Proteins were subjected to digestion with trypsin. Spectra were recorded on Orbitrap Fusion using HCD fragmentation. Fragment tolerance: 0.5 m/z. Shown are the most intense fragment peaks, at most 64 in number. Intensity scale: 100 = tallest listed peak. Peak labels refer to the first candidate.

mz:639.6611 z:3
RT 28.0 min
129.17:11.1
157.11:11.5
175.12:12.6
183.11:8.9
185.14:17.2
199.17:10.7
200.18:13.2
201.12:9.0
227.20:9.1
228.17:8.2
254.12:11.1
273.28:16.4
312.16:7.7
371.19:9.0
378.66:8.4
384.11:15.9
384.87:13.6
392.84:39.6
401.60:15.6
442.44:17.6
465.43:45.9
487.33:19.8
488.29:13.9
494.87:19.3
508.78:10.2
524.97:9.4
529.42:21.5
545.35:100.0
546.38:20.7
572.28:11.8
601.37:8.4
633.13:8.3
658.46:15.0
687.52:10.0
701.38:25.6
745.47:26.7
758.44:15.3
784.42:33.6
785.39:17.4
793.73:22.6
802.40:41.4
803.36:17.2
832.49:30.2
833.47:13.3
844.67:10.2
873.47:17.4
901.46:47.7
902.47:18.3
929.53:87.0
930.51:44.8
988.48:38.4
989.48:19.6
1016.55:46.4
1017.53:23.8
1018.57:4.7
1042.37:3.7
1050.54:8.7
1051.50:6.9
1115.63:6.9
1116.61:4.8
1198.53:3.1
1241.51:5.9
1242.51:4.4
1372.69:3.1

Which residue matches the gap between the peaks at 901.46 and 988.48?
Subtraction gives 87.02, which matches the residue mass of serine (S) (87.03).

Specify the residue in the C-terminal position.
Arginine [R].

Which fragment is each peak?
175.12 y1 +R; 545.35 y5; 273.28 y5^2+; 658.46 y6 +L; 745.47 y7 +S; 832.49 y8 +S; 929.53 y9 +P; 465.43 y9^2+; 1016.55 y10 +S; 508.78 y10^2+; 1115.63 y11 +V; 371.19 b3 +RVD; 572.28 b5 +SN; 701.38 b6 +E; 802.40 b7 +T; 901.46 b8 +V; 988.48 b9 +S; 494.87 b9^2+; 1372.69 b13; 157.11 y1-H2O; 784.42 b7-H2O; 1241.51 b12-H2O; 129.17 a1; 873.47 a8; 546.38 y5 isotope; 803.36 b7 isotope; 833.47 y8 isotope; 902.47 b8 isotope; 930.51 y9 isotope; 989.48 b9 isotope; 1017.53 y10 isotope; 1116.61 y11 isotope; 1242.51 b12-H2O isotope

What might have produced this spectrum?
* RVDSNETVSPSSLPSSVR	0.99

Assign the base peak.
m/z 545.35 is y5: the last 5 residues (PSSVR), charge 1+.

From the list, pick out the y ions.
y1, y5, y6, y7, y8, y9, y10 and y11.

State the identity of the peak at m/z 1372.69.
Ion b13 is the peak at m/z 1372.69: the first 13 residues (RVDSNETVSPSSL), charge 1+.